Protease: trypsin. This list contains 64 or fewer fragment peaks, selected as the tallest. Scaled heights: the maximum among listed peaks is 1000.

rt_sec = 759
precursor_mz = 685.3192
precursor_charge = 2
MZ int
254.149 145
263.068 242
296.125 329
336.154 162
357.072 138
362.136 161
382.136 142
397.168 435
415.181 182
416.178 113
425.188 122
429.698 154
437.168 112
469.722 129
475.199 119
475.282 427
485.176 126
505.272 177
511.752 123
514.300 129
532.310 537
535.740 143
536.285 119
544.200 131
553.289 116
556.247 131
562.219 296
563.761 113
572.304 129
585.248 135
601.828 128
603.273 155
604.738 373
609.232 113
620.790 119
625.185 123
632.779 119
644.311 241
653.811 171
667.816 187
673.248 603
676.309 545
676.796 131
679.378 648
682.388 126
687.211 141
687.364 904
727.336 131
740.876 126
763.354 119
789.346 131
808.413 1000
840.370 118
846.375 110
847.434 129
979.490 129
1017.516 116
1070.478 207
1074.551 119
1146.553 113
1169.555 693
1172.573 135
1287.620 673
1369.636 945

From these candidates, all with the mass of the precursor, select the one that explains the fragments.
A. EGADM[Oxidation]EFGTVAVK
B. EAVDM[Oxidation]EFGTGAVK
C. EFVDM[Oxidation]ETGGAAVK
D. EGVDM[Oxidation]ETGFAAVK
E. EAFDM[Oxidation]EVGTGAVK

B, that is, EAVDM[Oxidation]EFGTGAVK. Number of matched b and y ions: 1 for A, 10 for B, 1 for C, 1 for D and 5 for E.

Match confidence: 99%
Fragment ions: 263.068 = int. DM[Oxidation], 362.136 = int. VDM[Oxidation], 397.168 = b4-H2O, 415.181 = b4, 469.722 = y9-NH3(2+), 475.282 = y5, 514.300 = y6-H2O, 532.310 = y6, 535.740 = y10(2+), 544.200 = b5-H2O, 562.219 = b5, 620.790 = y12(2+), 673.248 = b6-H2O, 676.309 = parent-H2O(2+), 676.796 = parent-NH3(2+), 679.378 = y7, 808.413 = y8, 1070.478 = y10, 1169.555 = y11